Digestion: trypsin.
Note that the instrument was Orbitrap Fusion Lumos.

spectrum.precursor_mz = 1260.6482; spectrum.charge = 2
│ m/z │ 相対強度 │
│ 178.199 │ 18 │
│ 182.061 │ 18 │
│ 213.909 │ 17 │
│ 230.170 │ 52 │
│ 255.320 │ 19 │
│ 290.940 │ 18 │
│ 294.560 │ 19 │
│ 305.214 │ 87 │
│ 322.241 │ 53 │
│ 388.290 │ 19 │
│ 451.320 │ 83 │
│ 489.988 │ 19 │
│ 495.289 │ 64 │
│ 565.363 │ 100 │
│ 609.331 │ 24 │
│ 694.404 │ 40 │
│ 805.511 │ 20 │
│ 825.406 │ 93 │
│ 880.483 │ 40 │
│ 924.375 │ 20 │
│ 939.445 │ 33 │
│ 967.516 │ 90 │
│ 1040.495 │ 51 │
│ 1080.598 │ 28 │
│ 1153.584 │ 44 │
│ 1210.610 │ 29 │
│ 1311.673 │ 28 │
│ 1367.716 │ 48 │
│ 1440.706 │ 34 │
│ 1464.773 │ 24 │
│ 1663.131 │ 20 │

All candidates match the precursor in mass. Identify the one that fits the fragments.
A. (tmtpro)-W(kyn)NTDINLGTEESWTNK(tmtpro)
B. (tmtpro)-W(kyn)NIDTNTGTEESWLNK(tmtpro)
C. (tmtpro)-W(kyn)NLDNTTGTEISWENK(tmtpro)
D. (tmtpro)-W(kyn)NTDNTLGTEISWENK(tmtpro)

D

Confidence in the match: probable
Fragment annotation:
- y1, 451.320
- y2, 565.363
- y3, 694.404
- y4, 880.483
- y5, 967.516
- y6, 1080.598
- y9, 1367.716
- b1, 495.289
- b2, 609.331
- b4, 825.406
- b5, 939.445
- b6, 1040.495
- b7, 1153.584
- b8, 1210.610
- b10, 1440.706
- whole tag, 305.214